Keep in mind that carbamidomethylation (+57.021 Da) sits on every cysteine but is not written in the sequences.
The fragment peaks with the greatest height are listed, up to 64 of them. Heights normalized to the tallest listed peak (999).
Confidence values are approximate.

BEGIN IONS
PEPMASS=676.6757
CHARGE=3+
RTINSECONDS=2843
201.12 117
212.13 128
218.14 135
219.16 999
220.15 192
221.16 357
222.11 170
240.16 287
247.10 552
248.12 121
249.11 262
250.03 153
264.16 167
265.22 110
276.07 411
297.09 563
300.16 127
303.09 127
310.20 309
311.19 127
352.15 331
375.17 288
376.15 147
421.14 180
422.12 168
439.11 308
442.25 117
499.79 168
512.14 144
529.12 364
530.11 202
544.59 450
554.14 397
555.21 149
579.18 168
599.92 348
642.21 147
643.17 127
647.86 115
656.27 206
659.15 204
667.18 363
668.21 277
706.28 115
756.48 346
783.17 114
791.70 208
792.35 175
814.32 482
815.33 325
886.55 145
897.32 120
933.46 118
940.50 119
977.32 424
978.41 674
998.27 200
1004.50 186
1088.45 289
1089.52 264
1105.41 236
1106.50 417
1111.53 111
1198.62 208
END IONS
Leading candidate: EQGMATVISITHDLNEAAK
Confidence in the match: 99%
Not ruled out: nothing close
PTMs: none
Precursor mass error: +2.9 ppm
Backbone bonds with an ion: 9 of 18
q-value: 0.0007
From protein: Energy-coupling factor transporter ATP-binding protein EcfA1 (ecfA, P40735)
Location: 190-208
Protein's organism: Bacillus subtilis
Neutral mass: 2027.005 Da
Identified fragments: [(201.12, "y(2)-NH3"), (218.14, "y(2)"), (240.16, "b(2)-H2O"), (297.09, "b(3)-H2O"), (499.79, "y(9)²⁺"), (599.92, "y(11)²⁺"), (656.27, "y(12)²⁺"), (706.28, "y(13)²⁺"), (756.48, "y(14)²⁺"), (792.35, "y(15)²⁺"), (897.32, "y(8)"), (1111.53, "y(10)"), (1198.62, "y(11)")]

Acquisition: The specimen is from Bacillus subtilis subsp. subtilis NCIB 3610 = ATCC 6051 = DSM 10. Protein digestion was performed with trypsin. Fragmentation technique: HCD. Fragment m/z values are accurate only to about 0.5.